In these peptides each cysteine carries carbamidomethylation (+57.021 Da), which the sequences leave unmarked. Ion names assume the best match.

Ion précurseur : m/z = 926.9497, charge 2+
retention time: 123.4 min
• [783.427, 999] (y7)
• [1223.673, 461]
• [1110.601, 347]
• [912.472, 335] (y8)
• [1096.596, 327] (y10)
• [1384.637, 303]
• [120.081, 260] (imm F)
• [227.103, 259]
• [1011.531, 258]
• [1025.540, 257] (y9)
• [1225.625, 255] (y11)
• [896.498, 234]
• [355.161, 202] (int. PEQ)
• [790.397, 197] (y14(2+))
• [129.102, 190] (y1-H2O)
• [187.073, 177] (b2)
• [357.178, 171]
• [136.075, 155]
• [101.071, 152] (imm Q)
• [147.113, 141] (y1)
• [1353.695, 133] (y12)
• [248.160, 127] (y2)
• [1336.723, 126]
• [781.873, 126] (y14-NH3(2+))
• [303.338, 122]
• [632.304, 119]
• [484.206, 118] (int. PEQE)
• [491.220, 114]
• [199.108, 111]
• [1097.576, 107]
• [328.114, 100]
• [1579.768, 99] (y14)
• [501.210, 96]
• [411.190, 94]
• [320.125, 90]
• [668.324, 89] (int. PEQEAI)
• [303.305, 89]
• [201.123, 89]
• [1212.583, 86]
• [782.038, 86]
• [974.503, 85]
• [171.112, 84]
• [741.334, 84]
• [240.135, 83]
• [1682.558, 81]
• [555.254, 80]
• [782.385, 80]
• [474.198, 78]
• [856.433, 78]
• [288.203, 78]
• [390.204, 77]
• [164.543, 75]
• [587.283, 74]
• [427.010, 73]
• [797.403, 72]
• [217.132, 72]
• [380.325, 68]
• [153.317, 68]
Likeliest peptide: DASPEQEAIESFTSLTK (confidence 0.99)
Formula: C79H125N19O32; Mass error: +6.0 ppm; Intensity explained: 46%; Backbone bonds with an ion: 10 of 16; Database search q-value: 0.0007

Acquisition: Digestion of the proteins employed trypsin. Fragmented by HCD.